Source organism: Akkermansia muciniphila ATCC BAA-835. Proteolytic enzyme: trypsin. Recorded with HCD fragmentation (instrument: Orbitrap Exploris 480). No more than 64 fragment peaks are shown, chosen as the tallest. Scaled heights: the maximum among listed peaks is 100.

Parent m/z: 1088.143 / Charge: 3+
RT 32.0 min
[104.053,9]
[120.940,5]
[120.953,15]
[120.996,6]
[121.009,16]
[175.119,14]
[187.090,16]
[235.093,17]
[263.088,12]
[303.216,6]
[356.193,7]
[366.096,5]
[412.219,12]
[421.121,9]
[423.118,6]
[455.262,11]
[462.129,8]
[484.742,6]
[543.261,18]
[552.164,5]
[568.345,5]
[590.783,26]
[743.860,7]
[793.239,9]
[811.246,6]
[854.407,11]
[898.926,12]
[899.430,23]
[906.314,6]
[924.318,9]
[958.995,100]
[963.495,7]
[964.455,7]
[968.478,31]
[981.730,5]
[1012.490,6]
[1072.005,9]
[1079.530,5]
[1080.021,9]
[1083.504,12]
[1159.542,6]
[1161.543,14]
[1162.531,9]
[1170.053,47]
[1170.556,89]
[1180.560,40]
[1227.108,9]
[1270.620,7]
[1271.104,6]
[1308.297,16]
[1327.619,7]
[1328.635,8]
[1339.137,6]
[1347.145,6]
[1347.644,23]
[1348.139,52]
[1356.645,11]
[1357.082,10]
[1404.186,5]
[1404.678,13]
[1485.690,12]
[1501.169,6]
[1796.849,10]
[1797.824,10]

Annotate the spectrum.
* 175.119 = y1
* 303.216 = y2
* 968.478 = y8
* 484.742 = y8^2+
* 1083.504 = y9
* 1180.560 = y10
* 590.783 = y10^2+
* 1327.619 = y11
* 1485.690 = y13
* 1796.849 = y16
* 898.926 = y16^2+
* 964.455 = y17^2+
* 1072.005 = y19^2+
* 1170.053 = y21^2+
* 263.088 = b2
* 366.096 = b3
* 423.118 = b4
* 552.164 = b5
* 811.246 = b8
* 924.318 = b9
* 1162.531 = y10-H2O
* 1161.543 = y21-NH3^2+
* 1347.145 = y25-H2O^2+
* 1347.644 = y25-NH3^2+
* 793.239 = b8-H2O
* 906.314 = b9-H2O
* 235.093 = a2
* 412.219 = int(PVSQ)
* 421.121 = int(MCGE)
* 543.261 = int(PVSQM)
* 104.053 = immonium M
* 899.430 = y16^2+ isotope
* 1170.556 = y21^2+ isotope
* 1348.139 = y25-NH3^2+ isotope

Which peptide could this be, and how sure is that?
MMCGEGDSIPVSQMPVDGTFPN(deam)GTSQYEKR [99%]

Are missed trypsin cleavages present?
1 altogether: after K29.

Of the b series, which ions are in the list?
b2, b3, b4, b5, b8 and b9.

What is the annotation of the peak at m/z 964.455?
The ion y17^2+ accounts for m/z 964.455: the last 17 residues (MPVDGTFPNGTSQYEKR), charge 2+.